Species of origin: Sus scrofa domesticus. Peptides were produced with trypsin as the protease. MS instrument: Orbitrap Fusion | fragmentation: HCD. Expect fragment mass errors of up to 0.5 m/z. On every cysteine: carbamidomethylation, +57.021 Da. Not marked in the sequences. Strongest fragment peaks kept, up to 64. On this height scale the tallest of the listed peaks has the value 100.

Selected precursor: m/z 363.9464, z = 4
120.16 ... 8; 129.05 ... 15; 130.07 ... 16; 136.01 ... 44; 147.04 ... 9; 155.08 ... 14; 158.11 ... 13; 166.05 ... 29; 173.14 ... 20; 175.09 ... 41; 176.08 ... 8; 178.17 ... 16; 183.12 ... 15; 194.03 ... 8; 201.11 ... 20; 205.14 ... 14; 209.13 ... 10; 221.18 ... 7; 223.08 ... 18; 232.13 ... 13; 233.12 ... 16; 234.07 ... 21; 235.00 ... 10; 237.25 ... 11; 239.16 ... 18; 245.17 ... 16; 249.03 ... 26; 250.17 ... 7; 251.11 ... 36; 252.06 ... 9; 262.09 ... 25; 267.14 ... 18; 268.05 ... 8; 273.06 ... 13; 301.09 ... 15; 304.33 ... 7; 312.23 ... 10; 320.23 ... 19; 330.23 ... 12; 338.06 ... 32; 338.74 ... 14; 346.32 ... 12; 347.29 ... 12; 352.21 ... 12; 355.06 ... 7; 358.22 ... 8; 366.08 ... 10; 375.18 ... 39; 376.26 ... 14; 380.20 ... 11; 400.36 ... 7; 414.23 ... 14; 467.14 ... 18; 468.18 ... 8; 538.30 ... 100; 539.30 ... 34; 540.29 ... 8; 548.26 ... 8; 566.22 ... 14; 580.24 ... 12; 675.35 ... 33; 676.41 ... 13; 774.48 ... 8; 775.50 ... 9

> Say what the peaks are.
538.30 y4, 136.01 Y immonium, 175.09 y1, 375.18 y3, 539.30 y4 M+1, 675.35 y5, 338.06 y5^2+, 262.09 y2, 376.26 y3 M+1, 158.11 y1-NH3, 676.41 y5 M+1, 774.48 y6, 358.22 y3-NH3

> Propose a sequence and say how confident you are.
VLHEAEVHYISR 99%

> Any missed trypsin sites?
No missed sites.

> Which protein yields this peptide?
Transmembrane serine protease 12 (A0A8D0IGR7), residues 223 to 234 (other genes whose proteins hold it: 2).

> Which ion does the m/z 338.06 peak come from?
Ion y5^2+ is the peak at m/z 338.06: the last 5 residues (HYISR), charge 2+.

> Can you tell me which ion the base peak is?
Identity of m/z 538.30: y4 - the last 4 residues (YISR), charge 1+.